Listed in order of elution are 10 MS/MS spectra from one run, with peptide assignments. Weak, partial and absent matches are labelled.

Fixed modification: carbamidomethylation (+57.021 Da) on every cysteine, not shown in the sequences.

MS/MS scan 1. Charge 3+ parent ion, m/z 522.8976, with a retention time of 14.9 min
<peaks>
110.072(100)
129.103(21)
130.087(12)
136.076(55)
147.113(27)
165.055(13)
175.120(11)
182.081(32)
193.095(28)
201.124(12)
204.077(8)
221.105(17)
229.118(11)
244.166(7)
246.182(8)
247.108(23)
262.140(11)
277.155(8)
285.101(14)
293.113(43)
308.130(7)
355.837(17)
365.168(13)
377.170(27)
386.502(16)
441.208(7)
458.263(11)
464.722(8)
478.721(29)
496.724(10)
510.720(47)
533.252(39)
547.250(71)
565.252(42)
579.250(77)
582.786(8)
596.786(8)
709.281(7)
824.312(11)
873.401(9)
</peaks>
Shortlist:
1. HM(+15.99)SHERPEHVEY: 0.65
2. another sequence or form: 0.35
Neutral mass: 1565.671 Da
Peak labels: 182.081 y1; 547.250 y4; 285.101 b2; 510.720 b8^2; 579.250 b9^2; 293.113 y2-H2O; 221.105 b2-CH4SO; 201.124 internal-VE-CO; 229.118 internal-VE; 110.072 immonium H; 136.076 immonium Y

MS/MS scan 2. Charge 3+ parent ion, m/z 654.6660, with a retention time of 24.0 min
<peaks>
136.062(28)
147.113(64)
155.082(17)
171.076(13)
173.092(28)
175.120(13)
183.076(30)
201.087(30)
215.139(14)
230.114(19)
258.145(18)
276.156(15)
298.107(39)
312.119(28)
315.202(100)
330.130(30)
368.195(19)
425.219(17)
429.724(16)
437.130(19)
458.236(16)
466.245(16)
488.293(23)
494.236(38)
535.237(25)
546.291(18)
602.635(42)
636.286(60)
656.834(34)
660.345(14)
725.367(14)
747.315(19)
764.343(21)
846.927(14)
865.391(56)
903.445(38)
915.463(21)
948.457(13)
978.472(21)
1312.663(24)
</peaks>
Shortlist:
1. GVP(+15.99)GSVHP(+15.99)GVQGPTGDQGRK: 0.40
2. another sequence or form: 0.60
Neutral mass: 1960.976 Da
Peak labels: 147.113 y1; 488.293 y4; 660.345 y6; 429.724 y8^2; 915.463 y9; 458.236 y9^2; 1312.663 y13; 656.834 y13^2; 725.367 y14^2; 846.927 y17^2; 903.445 y18^2; 602.635 y18^3; 494.236 internal-P(+15.99)GSVH

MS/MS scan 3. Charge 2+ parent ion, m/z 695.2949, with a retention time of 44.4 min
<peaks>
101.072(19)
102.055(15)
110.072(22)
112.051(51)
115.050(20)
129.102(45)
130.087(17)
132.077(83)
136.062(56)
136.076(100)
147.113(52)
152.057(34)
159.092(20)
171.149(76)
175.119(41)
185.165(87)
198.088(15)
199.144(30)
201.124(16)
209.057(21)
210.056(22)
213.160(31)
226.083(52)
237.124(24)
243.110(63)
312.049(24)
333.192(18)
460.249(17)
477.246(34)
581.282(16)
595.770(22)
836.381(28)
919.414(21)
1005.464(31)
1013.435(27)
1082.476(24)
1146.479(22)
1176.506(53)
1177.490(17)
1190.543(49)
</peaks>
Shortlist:
1. NQYM(+15.99)TEEGSWK at M+1: 0.99
Backbone bonds with an ion: 5 of 10
Neutral mass: 1388.575 Da (M+1 peak)
Peak labels: 147.113 y1; 333.192 y2; 477.246 y4; 836.381 y7; 1146.479 y9; 243.110 b2; 129.102 y1-H2O; 130.087 y1-NH3; 919.414 y8-CH4SO; 1082.476 y9-CH4SO; 226.083 b2-NH3; 101.072 immonium Q; 102.055 immonium E; 136.076 immonium Y; 159.092 immonium W

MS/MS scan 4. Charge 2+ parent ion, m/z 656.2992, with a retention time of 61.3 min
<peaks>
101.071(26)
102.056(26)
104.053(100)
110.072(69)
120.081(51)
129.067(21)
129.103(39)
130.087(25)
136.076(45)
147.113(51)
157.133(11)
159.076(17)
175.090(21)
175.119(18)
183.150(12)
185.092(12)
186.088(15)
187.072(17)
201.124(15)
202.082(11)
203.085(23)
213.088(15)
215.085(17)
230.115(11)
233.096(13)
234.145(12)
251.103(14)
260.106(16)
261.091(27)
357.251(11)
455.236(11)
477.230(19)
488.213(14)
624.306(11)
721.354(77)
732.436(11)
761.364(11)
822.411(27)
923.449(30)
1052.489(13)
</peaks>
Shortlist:
1. GAMETTPFDQSK: 0.99
Backbone bonds with an ion: 8 of 11
Neutral mass: 1310.584 Da
Peak labels: 147.113 y1; 234.145 y2; 477.230 y4; 624.306 y5; 721.354 y6; 923.449 y8; 1052.489 y9; 129.067 b2; 260.106 b3; 129.103 y1-H2O; 130.087 y1-NH3; 101.071 a2; 175.090 internal-AM-CO; 203.085 internal-AM; 233.096 internal-ME-CO; 261.091 internal-ME; 488.213 internal-PFDQ; 102.056 immonium E; 104.053 immonium M; 120.081 immonium F

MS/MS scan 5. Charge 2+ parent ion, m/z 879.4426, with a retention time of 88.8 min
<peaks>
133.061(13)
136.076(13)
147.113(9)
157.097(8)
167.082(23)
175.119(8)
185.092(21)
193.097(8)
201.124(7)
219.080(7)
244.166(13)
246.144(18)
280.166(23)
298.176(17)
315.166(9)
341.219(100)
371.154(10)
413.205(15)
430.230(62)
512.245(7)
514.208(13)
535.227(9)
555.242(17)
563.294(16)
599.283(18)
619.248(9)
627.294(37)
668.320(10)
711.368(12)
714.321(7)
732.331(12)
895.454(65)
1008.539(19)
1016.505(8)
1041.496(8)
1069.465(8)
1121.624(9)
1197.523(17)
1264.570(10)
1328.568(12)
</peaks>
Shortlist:
1. GYGGGSGTIIPSPASDPPK: 0.90
Backbone bonds with an ion: 7 of 18
Neutral mass: 1756.871 Da
Peptide ends: one end was not made by the enzyme
Peak labels: 147.113 y1; 244.166 y2; 341.219 y3; 711.368 y7; 895.454 y9; 1008.539 y10; 1121.624 y11; 619.248 b8-H2O; 732.331 b9-H2O; 193.097 a2; 280.166 internal-IPS-H2O; 298.176 internal-IPS; 371.154 internal-PASD; 555.242 internal-PSPASD; 136.076 immonium Y

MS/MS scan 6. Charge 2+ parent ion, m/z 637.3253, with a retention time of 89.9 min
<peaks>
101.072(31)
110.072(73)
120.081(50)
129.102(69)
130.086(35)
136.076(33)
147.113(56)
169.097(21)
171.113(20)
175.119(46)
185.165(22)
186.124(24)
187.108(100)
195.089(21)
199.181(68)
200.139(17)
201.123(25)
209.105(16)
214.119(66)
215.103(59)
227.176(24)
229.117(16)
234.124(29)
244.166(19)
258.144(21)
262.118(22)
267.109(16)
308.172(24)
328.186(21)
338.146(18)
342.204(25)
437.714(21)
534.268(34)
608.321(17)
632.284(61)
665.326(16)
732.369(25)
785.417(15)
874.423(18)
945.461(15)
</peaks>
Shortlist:
1. DVIAHEWFQK at M+1: 0.99
Backbone bonds with an ion: 5 of 9
Neutral mass: 1272.636 Da (M+1 peak)
Peak labels: 147.113 y1; 608.321 y4; 874.423 y6; 437.714 y6^2; 945.461 y7; 215.103 b2; 328.186 b3; 665.326 b6; 129.102 y1-H2O; 130.086 y1-NH3; 258.144 y2-NH3; 187.108 a2; 338.146 internal-AHE; 101.072 immonium Q; 110.072 immonium H; 120.081 immonium F

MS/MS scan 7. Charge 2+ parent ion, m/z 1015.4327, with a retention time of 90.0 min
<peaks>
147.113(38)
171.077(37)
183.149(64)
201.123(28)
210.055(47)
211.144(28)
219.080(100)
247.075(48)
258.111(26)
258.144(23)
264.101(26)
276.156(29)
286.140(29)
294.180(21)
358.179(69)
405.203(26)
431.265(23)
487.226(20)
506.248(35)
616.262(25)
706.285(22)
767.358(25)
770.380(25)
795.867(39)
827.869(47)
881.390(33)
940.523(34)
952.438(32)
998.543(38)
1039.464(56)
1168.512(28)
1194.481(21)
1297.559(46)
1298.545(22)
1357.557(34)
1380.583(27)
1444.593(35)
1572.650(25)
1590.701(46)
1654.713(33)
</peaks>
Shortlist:
1. DMQPLM(+15.99)EESANNFTEEK at M+1: 0.98
Backbone bonds with an ion: 12 of 16
Neutral mass: 2028.851 Da (M+1 peak)
Peak labels: 147.113 y1; 276.156 y2; 405.203 y3; 506.248 y4; 767.358 y6; 952.438 y8; 1039.464 y9; 1168.512 y10; 1297.559 y11; 1444.593 y12; 827.869 y14^2; 247.075 b2; 258.144 y2-H2O; 795.867 y14-CH4SO^2; 219.080 a2; 183.149 internal-PL-CO; 211.144 internal-PL; 358.179 internal-PLM(+15.99); 487.226 internal-PLM(+15.99)E; 616.262 internal-PLM(+15.99)EE

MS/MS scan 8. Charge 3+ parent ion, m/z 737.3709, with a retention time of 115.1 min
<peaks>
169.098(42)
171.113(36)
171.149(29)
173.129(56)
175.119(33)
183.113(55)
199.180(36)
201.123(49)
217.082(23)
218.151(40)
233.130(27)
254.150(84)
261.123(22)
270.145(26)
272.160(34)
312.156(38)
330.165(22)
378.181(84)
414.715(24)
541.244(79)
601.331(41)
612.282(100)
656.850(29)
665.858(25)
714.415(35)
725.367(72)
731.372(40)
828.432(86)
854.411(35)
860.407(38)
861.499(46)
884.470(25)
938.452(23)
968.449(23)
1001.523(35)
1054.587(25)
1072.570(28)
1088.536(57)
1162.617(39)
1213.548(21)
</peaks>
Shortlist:
1. LSAFLTHGGLGSTNELAYCAK: 0.99
Backbone bonds with an ion: 12 of 20
Neutral mass: 2209.091 Da
Peak labels: 218.151 y2; 378.181 y3; 541.244 y4; 612.282 y5; 725.367 y6; 854.411 y7; 968.449 y8; 1213.548 y11; 201.123 b2; 272.160 b3; 884.470 b9; 1054.587 b11; 183.113 b2-H2O; 254.150 b3-H2O; 173.129 a2; 731.372 precursor-H2O^3; 171.113 internal-GL

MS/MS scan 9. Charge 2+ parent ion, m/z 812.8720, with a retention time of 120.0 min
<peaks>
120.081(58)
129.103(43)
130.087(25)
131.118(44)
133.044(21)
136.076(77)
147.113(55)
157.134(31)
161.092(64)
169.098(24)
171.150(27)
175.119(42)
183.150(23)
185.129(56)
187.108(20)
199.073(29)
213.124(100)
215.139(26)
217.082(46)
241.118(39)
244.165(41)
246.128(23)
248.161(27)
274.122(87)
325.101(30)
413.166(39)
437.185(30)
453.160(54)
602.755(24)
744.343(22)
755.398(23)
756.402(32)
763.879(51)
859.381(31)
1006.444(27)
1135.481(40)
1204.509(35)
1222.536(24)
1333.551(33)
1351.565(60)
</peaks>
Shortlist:
1. LCYVAHDFESELAA: 0.99
Backbone bonds with an ion: 8 of 13
Neutral mass: 1623.729 Da
Peptide ends: one end was not made by the enzyme
Peak labels: 161.092 y2; 274.122 b2; 437.185 b3; 744.343 b6; 859.381 b7; 1006.444 b8; 1135.481 b9; 1351.565 b11; 1204.509 b10-H2O; 602.755 b10-H2O^2; 1333.551 b11-H2O; 246.128 a2; 157.134 internal-LA-CO; 185.129 internal-LA; 199.073 internal-ES-H2O; 217.082 internal-ES; 120.081 immonium F; 133.044 immonium C(cam); 136.076 immonium Y

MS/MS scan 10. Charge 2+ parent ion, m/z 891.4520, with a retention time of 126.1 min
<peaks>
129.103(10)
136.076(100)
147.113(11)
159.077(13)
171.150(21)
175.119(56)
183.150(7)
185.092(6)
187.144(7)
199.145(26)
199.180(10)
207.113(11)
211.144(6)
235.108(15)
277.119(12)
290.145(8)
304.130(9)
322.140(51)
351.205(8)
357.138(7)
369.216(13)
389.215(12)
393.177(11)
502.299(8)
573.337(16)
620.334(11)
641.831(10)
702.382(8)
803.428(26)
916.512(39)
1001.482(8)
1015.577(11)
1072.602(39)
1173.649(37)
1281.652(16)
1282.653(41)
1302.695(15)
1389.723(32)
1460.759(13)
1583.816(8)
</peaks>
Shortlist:
1. SAYASETGVLTEAIVDR: 0.99
Backbone bonds with an ion: 15 of 16
Neutral mass: 1780.889 Da
Peptide ends: one end was not made by the enzyme
Peak labels: 175.119 y1; 290.145 y2; 389.215 y3; 502.299 y4; 573.337 y5; 702.382 y6; 803.428 y7; 916.512 y8; 1015.577 y9; 1072.602 y10; 1173.649 y11; 1302.695 y12; 1389.723 y13; 1460.759 y14; 159.077 b2; 322.140 b3; 393.177 b4; 304.130 b3-H2O; 207.113 internal-AY-CO; 235.108 internal-AY; 136.076 immonium Y

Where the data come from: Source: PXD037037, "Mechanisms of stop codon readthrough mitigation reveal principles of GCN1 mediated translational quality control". Organisms in this study: Caenorhabditis elegans and Homo sapiens. The peptides result from digestion with trypsin. For these measurements the instrument was Q Exactive HF and fragmentation was done by HCD.